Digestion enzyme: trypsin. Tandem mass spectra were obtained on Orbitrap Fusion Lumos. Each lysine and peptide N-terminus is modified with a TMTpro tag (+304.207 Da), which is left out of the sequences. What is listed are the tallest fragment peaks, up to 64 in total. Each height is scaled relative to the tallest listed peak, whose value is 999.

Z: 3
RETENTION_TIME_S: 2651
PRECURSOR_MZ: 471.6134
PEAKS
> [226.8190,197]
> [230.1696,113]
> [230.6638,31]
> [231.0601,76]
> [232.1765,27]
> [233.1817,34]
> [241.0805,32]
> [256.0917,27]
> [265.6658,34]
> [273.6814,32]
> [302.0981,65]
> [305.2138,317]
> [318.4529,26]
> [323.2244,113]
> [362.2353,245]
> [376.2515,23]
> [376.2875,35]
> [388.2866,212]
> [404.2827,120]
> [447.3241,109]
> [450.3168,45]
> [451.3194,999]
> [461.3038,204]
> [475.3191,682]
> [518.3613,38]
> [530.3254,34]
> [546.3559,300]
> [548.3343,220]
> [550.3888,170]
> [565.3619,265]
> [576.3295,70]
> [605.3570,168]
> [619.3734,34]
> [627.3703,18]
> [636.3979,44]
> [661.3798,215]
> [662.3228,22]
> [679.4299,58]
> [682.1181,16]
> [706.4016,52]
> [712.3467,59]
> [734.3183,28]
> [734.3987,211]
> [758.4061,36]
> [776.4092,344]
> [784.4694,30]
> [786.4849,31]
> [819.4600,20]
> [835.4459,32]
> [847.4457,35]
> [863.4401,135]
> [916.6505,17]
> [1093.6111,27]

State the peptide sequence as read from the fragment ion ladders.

The precursor ion at m/z 471.6134 carries charge 3+, so its neutral mass is 1411.818 Da.

The y-ion series, read from the C-terminus, with a start of 19.018 (water plus a proton):
y1 451.3194: +432.3016 = K(+304.21)
y2 550.3888: +99.0694 = V
y3 679.4299: +129.0411 = E
Delta (MH+ - last y): 733.40 = residues not identified by this step

b series | from N-terminus | start H+ (1.007):
b1 404.2827: +403.2754 = V with the terminal +304.21
b2 461.3038: +57.0211 = G
b3 548.3343: +87.0305 = S
b4 605.3570: +57.0227 = G
b5 734.3987: +129.0417 = E
b6 863.4401: +129.0414 = E
Whole peptide (MH+, less water) minus the last b ion: 531.37 = maybe K(+304.21) + V; order not shown

Peptide matched to the spectrum: VGSGEEVK, computed mass 1411.817 Da.

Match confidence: 0.99
Peaks accounted for:
mz,ion
451.32,y(1)
305.21,tag ion
548.33,b(3)
734.40,b(5)
461.30,b(2)
550.39,y(2)
605.36,b(4)
863.44,b(6)
404.28,b(1)
679.43,y(3)
706.40,a(5)
376.29,a(1)
530.33,b(3)-H2O
835.45,a(6)